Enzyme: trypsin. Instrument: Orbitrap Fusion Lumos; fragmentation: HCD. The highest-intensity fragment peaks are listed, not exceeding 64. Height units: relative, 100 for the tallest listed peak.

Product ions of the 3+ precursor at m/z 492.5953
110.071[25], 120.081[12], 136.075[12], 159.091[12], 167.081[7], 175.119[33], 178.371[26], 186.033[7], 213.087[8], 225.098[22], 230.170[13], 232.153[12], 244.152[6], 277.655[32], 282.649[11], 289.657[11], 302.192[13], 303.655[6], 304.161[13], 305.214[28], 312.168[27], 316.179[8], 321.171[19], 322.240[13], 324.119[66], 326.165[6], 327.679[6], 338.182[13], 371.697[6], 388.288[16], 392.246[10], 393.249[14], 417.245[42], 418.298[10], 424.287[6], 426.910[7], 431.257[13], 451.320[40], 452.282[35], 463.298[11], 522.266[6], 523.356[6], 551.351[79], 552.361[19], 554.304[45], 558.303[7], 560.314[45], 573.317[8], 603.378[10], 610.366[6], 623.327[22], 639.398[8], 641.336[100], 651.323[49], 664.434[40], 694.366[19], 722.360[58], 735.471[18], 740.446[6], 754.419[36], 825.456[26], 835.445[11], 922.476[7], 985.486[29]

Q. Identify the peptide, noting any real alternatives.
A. [TMTpro]-WC[Carbamidomethyl]ALSHLER, probability 99%

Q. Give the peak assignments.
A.
110.071,immonium H
159.091,immonium W
175.119,y1
225.098,int. SH
277.655,y4^2
304.161,y2
305.214,cleaved tag
312.168,y5-H2O^2
321.171,y5^2
338.182,int. LSH
417.245,y3
463.298,a1
554.304,y4
623.327,a2
641.336,y5
651.323,b2
694.366,a3
722.360,b3
754.419,y6
825.456,y7
835.445,b4
922.476,b5
985.486,y8
Likely interfering peptide: [TMTpro]-FVIATSTK[TMTpro] [z=3] - y1 451.320, b2 551.351, y3 639.398, b3 664.434, b4 735.471, y4 740.446